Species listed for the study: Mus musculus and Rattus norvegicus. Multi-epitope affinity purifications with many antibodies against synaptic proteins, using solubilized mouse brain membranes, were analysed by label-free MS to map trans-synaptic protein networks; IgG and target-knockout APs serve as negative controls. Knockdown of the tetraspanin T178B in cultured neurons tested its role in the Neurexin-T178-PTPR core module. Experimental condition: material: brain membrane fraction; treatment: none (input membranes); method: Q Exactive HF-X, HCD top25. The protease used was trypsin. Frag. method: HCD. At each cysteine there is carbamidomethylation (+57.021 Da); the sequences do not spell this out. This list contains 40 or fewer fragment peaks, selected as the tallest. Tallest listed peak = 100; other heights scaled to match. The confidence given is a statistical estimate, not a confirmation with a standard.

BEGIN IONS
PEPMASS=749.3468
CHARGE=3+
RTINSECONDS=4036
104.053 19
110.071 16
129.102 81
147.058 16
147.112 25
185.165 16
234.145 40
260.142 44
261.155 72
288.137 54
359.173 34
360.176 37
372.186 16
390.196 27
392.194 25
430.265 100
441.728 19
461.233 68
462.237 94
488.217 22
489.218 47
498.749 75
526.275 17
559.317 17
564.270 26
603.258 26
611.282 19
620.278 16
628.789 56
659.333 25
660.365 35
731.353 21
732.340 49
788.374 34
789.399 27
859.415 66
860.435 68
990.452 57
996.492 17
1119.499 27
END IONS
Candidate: KAVSMHEVNMEMAENDPVSK
Estimated probability: 99%
Could also be: none
Modifications: none
Chemical formula: C92H152N26O33S3
Matched intensity: 47%
Bonds covered: 11 of 19
Fragment assignments: 104.05 is imm. M, 110.07 is imm. H, 129.10 is y1-H2O, 147.11 is y1, 234.15 is y2, 392.19 is b7(2+), 430.27 is y4, 441.73 is b8(2+), 498.75 is b9(2+), 564.27 is b10(2+), 620.28 is b11-NH3(2+), 628.79 is b11(2+), 659.33 is y6, 788.37 is y7, 859.42 is y8, 990.45 is y9, 996.49 is b9, 1119.50 is y10